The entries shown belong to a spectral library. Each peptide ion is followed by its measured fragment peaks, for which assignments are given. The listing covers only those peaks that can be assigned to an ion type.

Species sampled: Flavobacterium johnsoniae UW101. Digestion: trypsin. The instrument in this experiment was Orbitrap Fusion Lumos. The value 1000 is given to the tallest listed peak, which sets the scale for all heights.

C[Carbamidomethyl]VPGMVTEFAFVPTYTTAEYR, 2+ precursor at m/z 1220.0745
<pre>
175.119 / 71 y1+
232.111 / 207 a2+
260.107 / 71 b2+
286.122 / 306 int(PGM)
338.182 / 123 y2+
385.190 / 228 int(VPGM)
545.222 / 45 b5+
615.279 / 84 int(PGMVTE)
740.356 / 43 y6+
1101.520 / 1000 y9+
1183.557 / 57 y10-NH3+
1200.587 / 287 y10+
1347.656 / 386 y11+
1418.697 / 270 y12+
1565.764 / 217 y13+
1694.802 / 79 y14+
1795.853 / 159 y15+
</pre>
Match probability: 0.99

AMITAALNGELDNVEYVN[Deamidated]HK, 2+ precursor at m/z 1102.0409
<pre>
173.092 / 188 int(TA)
175.090 / 450 a2+
203.085 / 717 b2+
215.139 / 356 int(IT)
244.129 / 538 int(TAA)
253.093 / 218 int(N[Deamidated]H)
266.162 / 489 y2-H2O+
284.172 / 1000 y2+
316.170 / 341 b3+
328.168 / 160 int(MIT-H2O)
343.160 / 161 int(LDN)
346.178 / 163 int(MIT)
352.161 / 167 int(VN[Deamidated]H)
357.212 / 222 int(ITAA)
399.203 / 780 y3+
417.217 / 296 b4+
470.243 / 506 b5-H2O+
488.254 / 358 b5+
498.267 / 181 y4+
507.212 / 144 int(EYVN[Deamidated])
541.280 / 485 b6-H2O+
559.292 / 249 b6+
661.331 / 569 y5+
772.362 / 170 y6-H2O+
790.376 / 541 y6+
1003.488 / 430 y8+
1118.515 / 269 y9+
1231.595 / 367 y10+
1360.636 / 223 y11+
1399.650 / 181 y12-H2O+
1417.666 / 520 y12+
1514.684 / 377 y13-NH3+
1531.709 / 692 y13+
1627.780 / 223 y14-NH3+
1644.784 / 342 y14+
1715.834 / 268 y15+
</pre>
Match probability: 0.99